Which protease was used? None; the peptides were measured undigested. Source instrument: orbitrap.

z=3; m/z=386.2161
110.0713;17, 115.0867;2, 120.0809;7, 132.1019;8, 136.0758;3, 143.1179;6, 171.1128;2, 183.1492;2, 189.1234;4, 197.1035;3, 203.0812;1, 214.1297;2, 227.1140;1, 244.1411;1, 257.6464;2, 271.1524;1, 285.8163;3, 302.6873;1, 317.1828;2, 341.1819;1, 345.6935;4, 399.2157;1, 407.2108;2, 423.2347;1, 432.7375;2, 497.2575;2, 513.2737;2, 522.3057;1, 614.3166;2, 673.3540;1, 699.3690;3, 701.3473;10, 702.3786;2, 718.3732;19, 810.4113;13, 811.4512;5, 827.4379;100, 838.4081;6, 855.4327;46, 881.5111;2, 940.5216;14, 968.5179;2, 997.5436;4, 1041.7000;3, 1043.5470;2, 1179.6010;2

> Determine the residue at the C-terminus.
Leucine or isoleucine (L/I)

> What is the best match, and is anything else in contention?
GRSGRFGHLGL
How sure: 0.99
Lower-ranked matches: none in contention

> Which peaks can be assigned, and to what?
y1 at 132.1019, y2 at 189.1234, b2 at 214.1297, b5^2 at 257.6464, b7 at 718.3732, b8 at 855.4327, b9 at 968.5179, b10^2 at 513.2737, y2-18 at 171.1128, b2-17 at 197.1035, b5-17 at 497.2575, b7-17 at 701.3473, b8-17 at 838.4081, a8 at 827.4379, a9 at 940.5216, internal RS at 244.1411, imm(H) at 110.0713, imm(F) at 120.0809

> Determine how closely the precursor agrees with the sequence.
The calculated m/z equals 386.2160; accordingly, the error equals +0.3 ppm.

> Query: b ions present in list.
b2, b5, b7, b8, b9 and b10.

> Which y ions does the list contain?
y1 and y2.

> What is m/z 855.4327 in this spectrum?
It is b8 at m/z 855.4327: the first 8 residues (GRSGRFGH), charge 1+.